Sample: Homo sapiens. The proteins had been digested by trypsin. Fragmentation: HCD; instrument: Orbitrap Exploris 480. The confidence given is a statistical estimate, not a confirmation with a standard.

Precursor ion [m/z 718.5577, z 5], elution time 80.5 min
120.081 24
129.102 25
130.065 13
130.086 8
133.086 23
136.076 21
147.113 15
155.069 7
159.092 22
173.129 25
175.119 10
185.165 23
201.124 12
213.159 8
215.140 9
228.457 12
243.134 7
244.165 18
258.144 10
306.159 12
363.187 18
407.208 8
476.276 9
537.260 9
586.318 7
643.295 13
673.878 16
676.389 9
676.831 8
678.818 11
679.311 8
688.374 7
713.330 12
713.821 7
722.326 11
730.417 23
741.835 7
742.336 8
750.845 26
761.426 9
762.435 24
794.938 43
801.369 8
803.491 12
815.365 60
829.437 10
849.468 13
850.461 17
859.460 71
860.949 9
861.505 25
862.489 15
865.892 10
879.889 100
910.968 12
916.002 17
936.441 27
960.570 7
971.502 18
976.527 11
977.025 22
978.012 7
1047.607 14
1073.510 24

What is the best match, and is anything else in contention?
1) HRDEVVAEHPDASGEEIEELLRSQWSLLSEK (99%)

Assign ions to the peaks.
129.102 -> y1-18 | 130.086 -> y1-17 | 147.113 -> y1 | 159.092 -> Imm-W | 173.129 -> internal SL-28 | 201.124 -> internal SL | 215.140 -> internal EI-28 | 243.134 -> internal EI | 258.144 -> y2-18 | 363.187 -> y3 | 476.276 -> y4 | 537.260 -> b9^2+ | 643.295 -> b11^2+ | 673.878 -> y11^2+ | 676.389 -> y6 | 678.818 -> b12^2+ | 713.330 -> b13-18^2+ | 713.821 -> b13-17^2+ | 730.417 -> y12^2+ | 741.835 -> b14-18^2+ | 742.336 -> b14-17^2+ | 750.845 -> b14^2+ | 794.938 -> y13^2+ | 815.365 -> b15^2+ | 850.461 -> y14-18^2+ | 859.460 -> y14^2+ | 879.889 -> b16^2+ | 916.002 -> y15^2+ | 1073.510 -> b9

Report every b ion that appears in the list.
b9, b11, b12, b14, b15 and b16.